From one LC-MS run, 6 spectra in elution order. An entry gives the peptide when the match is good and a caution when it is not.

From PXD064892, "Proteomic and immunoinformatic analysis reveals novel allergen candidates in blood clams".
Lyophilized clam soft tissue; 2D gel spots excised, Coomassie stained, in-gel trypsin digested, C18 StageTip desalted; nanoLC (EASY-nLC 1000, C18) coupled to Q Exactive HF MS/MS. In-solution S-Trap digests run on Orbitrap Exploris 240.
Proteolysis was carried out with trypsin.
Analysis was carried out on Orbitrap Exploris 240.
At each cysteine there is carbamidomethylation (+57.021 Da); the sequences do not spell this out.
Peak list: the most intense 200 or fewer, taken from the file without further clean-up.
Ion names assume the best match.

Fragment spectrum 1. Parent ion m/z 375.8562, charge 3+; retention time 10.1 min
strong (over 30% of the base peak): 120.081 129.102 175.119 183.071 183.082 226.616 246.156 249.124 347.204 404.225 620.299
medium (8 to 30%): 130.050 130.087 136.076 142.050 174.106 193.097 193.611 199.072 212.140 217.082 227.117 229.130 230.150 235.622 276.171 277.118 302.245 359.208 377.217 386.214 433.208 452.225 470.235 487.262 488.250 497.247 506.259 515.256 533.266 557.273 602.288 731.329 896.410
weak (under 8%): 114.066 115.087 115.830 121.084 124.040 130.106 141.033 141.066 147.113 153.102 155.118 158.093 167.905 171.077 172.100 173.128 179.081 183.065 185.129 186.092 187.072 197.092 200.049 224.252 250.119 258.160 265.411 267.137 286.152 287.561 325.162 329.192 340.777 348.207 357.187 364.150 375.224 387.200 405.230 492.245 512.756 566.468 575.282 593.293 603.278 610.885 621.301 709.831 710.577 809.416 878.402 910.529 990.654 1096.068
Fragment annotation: y4 (404.225), Imm-F (120.081), y2 (246.156), y1 (175.119), y3 (347.204), int. FE-CO (249.124), y6 (620.299), y5-H2O (515.256), y5 (533.266), b2 (230.150), y4-H2O (386.214), y4-H2O++ (193.611), int. FE (277.118), y6-H2O (602.288), b4 (506.259), b3-H2O (359.208), y8 (896.410), y7-H2O (731.329), b2-H2O (212.140), y2-NH3 (229.130), y3++ (174.106), b4-H2O (488.250), int. ES (217.082), int. ES-H2O (199.072), int. FES (364.150), y1-NH3 (158.093), y3 M+1 (348.207), b5-H2O (575.282), y4 M+1 (405.230), y5++ (267.137), y6 M+1 (621.301), int. EG (187.072), b5 (593.293), y6-NH3 (603.278), Imm-F M+1 (121.084), y3-H2O (329.192), y8-H2O (878.402), y4-NH3 (387.200)
Sequence: SK[+14.0157]FESEGTAR - very likely
Molecular formula: C47H76N14O18
Calculated mass: 1124.5462 Da
Cleavages seen: 7 of 9
Measured neutral mass: 1124.547 Da

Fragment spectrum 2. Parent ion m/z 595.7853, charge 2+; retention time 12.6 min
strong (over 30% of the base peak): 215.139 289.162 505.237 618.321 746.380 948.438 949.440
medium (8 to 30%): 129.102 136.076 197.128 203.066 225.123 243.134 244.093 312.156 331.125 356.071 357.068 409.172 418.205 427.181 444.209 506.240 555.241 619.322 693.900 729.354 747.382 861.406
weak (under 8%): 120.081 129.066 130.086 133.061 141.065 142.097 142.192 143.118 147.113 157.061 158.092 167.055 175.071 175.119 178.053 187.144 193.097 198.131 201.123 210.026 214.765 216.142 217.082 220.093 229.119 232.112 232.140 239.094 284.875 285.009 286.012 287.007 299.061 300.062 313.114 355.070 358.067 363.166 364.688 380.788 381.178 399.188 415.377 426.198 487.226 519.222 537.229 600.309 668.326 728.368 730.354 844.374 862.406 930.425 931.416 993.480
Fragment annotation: -
Sequence: unknown
Measured neutral mass: 1189.556 Da

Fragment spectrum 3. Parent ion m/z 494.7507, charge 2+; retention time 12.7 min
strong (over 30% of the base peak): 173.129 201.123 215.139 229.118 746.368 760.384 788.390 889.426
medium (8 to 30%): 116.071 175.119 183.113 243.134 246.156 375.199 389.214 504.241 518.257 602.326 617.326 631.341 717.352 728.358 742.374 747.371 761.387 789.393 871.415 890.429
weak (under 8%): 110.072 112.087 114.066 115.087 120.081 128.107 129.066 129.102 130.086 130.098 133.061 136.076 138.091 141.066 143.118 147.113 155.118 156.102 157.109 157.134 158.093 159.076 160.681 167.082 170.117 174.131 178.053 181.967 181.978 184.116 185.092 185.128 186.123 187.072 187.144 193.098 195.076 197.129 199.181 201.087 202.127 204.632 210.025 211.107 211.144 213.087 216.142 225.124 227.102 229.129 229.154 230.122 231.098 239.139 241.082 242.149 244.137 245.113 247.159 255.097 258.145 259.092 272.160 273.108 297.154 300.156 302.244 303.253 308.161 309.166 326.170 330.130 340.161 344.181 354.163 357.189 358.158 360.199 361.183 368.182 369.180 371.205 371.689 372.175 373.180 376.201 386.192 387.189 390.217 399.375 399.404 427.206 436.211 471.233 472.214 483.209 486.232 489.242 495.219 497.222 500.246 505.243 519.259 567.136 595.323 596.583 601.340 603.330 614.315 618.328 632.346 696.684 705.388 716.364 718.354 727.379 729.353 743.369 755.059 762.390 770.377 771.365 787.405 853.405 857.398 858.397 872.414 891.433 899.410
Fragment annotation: y6 (746.368), a2 (215.139), y5 (617.326), y1 (175.119), b2 (243.134), y3 (375.199), y6-H2O (728.358), y6 M+1 (747.371), b3 (372.175), y1-NH3 (158.093), y5 M+1 (618.328), b3-H2O (354.163), b2-H2O (225.124), a2 M+1 (216.142), Imm-R-NH3 (112.087), int. ELG (300.156), b4-H2O (483.209), y3-H2O (357.189), y3 M+1 (376.201), a3 (344.181), b2 M+1 (244.137), y5++ (309.166), y1-H2O (157.109), b3 M+1 (373.180)
Sequence: ELEELGE[+14.0157]R - likely
Measured neutral mass: 987.487 Da

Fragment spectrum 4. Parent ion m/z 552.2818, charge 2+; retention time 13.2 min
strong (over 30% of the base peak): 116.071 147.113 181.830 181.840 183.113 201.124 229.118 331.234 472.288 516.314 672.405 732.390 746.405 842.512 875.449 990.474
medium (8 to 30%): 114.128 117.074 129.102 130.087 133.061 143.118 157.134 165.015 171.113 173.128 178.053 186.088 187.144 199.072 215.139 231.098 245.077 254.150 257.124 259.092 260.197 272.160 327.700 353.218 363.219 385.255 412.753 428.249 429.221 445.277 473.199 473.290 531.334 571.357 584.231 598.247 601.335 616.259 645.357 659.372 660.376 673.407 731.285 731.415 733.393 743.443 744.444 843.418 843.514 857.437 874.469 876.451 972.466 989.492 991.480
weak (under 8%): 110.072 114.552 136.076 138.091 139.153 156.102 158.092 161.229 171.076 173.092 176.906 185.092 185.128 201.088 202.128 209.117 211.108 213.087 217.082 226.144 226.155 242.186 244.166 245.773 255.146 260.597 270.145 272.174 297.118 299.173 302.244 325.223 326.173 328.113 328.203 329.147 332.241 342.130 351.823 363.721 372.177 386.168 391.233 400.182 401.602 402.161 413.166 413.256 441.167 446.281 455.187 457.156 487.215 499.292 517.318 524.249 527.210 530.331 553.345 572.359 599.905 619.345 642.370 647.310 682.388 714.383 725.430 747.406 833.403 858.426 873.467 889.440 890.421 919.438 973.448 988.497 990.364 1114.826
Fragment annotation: y9 (990.474), a2 (201.124), y8 (875.449), b2 (229.118), y7 (732.390), y3 (331.234), y1 (147.113), y9 M+1 (991.480), y2 (260.197), y4 (445.277), y8-H2O++ (429.221), y1-H2O (129.102), y8 M+1 (876.451), y7 M+1 (733.393), y9-H2O (972.466), y8-H2O (857.437), y1-NH3 (130.087), y4-NH3 (428.249), y8-NH3 (858.426), int. NAL (299.173), b2-H2O (211.108), b3 (372.177), a2 M+1 (202.128), y9-NH3 (973.448), int. AESN (402.161), y2-H2O (242.186), y4 M+1 (446.281), y7-H2O (714.383), y3 M+1 (332.241)
Sequence: LDE[+14.0157]AESNALK - likely or LDEAE[+14.0157]SNALK - long shot
Localization is not certain.
Measured neutral mass: 1102.549 Da

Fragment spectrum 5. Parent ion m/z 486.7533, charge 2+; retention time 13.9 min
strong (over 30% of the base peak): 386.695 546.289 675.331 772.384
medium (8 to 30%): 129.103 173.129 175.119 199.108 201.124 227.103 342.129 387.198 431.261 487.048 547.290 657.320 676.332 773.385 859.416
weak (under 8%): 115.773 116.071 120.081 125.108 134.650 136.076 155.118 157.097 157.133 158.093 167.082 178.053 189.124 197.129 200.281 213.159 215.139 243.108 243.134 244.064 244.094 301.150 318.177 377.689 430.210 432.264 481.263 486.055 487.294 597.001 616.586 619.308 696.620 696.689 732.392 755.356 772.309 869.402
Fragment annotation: -
Sequence: no confident match
Measured neutral mass: 971.492 Da

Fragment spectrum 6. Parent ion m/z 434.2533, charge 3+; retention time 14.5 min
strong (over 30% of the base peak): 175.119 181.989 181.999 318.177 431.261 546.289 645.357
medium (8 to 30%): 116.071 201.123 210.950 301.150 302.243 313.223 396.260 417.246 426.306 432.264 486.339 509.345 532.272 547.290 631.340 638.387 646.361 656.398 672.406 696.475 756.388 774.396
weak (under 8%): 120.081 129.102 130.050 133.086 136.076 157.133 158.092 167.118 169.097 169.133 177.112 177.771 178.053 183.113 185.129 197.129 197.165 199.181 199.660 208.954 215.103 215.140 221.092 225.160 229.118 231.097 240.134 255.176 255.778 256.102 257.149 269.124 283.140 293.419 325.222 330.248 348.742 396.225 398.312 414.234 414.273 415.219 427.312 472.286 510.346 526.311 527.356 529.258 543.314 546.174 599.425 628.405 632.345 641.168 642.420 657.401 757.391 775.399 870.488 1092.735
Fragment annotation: y4 (546.289), y3 (431.261), y5 (645.357), y1 (175.119), y2 (318.177), b6 (656.398), b5-H2O (509.345), b4 (426.306), y4 M+1 (547.290), y3 M+1 (432.264), y6 (774.396), b3 (313.223), int. EV-CO (201.123), y6-H2O (756.388), y5 M+1 (646.361), b6-H2O (638.387), y2-NH3 (301.150), b6 M+1 (657.401), int. AITE (415.219), b5 (527.356), int. LA (185.129), a6 (628.405), int. IT-H2O (197.129), int. VD (215.103), a4 (398.312), int. EV (229.118), y6 M+1 (775.399), y1-NH3 (158.092), int. LA-CO (157.133), y6-H2O M+1 (757.391), b2-NH3 (225.160), b5-H2O++ (255.176), int. LE[+14.0157] (257.149), b8 (870.488), y3-NH3 (414.234), int. IT (215.140), b5-H2O M+1 (510.346), int. TE (231.097), y4-NH3 (529.258), b4 M+1 (427.312)
Sequence: KLAITEVDLE[+14.0157]R - very likely
Molecular formula: C57H101N15O19
Calculated mass: 1299.7398 Da
Cleavages seen: 8 of 10
Measured neutral mass: 1299.738 Da